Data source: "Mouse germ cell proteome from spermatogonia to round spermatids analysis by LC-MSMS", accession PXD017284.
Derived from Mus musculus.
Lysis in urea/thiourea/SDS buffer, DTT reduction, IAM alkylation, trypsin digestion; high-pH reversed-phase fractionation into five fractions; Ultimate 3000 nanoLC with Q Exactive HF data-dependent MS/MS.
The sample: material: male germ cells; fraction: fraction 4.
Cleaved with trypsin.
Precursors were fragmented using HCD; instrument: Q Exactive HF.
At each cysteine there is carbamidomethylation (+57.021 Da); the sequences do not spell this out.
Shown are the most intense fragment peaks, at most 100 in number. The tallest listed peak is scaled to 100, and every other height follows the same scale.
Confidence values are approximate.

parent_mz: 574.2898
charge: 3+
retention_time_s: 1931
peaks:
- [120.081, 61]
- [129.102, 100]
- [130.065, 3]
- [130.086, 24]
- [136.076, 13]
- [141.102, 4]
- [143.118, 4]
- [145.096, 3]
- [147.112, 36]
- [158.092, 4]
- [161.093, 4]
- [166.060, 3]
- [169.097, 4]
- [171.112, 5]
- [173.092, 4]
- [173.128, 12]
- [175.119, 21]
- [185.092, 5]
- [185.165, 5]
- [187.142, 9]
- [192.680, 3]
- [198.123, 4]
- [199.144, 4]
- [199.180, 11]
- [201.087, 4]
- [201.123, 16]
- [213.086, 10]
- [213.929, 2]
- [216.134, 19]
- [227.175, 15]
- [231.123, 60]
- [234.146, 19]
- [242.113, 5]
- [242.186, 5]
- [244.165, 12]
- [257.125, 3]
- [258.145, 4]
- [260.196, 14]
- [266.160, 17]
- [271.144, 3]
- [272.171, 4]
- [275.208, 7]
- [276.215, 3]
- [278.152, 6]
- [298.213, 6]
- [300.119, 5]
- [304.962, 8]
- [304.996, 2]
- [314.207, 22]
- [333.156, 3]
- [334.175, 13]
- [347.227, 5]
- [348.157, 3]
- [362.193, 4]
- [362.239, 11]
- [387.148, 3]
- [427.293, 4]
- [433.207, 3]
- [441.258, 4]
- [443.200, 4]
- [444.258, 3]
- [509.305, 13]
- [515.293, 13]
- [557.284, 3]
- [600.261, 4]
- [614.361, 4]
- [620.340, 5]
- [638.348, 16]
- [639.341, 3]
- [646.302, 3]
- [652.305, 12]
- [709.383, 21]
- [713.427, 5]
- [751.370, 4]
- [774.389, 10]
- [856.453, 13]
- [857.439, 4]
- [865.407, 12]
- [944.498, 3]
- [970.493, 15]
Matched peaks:
* 120.081 = Imm-F
* 129.102 = y_1-18
* 130.086 = y_1-17
* 147.112 = y_1
* 266.160 = b_2
* 275.208 = y_2
* 300.119 = internal PDS
* 333.156 = internal NFA
* 362.239 = y_3
* 387.148 = internal PDSS
* 433.207 = b_8^2
* 509.305 = y_4
* 600.261 = internal PDSSVN
* 620.340 = y_5-18
* 638.348 = y_5
* 652.305 = b_6
* 709.383 = y_6
* 751.370 = b_7
* 856.453 = y_7
* 865.407 = b_8
* 970.493 = y_8
Top hit: KHPDSSVNFAEFSKK 99%
Modified residues: none | Chemical formula: C77H117N21O24 | Calculated mass: 1719.8580 Da | Precursor mass error: -6.1 ppm | Cleavages seen: 10 of 14 | Species: Mus musculus